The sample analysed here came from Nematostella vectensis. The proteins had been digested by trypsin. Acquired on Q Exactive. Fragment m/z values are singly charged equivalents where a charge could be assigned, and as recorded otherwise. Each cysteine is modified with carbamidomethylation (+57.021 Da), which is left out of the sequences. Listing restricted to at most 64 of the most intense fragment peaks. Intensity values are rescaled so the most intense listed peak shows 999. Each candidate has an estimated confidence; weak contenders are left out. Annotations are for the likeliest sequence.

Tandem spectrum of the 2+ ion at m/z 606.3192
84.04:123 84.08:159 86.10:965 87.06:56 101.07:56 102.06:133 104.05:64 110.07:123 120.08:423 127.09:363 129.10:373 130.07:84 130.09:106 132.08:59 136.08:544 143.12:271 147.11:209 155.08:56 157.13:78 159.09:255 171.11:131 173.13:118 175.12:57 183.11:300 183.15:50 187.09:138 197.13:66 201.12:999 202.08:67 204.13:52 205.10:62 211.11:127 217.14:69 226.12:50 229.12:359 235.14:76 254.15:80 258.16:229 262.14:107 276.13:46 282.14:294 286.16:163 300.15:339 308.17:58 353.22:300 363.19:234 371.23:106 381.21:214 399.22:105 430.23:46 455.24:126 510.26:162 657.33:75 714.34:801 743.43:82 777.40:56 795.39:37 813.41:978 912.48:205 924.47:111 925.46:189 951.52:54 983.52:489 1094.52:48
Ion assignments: y1 +K at 147.11; y2 +D at 262.14; y3 +T at 363.19; y4 +F at 510.26; y5 +F at 657.33; y6 +G at 714.34; y7 +V at 813.41; y8 +V at 912.48; y9 +A at 983.52; b2 +EV at 229.12; b3 +A at 300.15; b4 +V at 399.22; y1-H2O at 129.10; y1-NH3 at 130.09; b2-H2O at 211.11; b3-H2O at 282.14; b4-H2O at 381.21; a1 at 102.06; a2 at 201.12; a4 at 371.23; internal-VA-CO at 143.12; internal-VA at 171.11; internal-GF at 205.10; Imm-E-H2O at 84.04; Imm-K-NH3 at 84.08; Imm-F at 120.08
Suggested sequence: EVAVVGFFTDK
Confidence: 0.99
Not ruled out: none
Modified residues: none; Chemical formula: C57H86N12O17; Calculated monoisotopic mass: 1210.6234 Da; Matched intensity: 59%; Cleavages seen: 9 of 10; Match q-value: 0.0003; Protein: Protein disulfide-isomerase (NEMVEDRAFT_v1g118540, A7SHH5)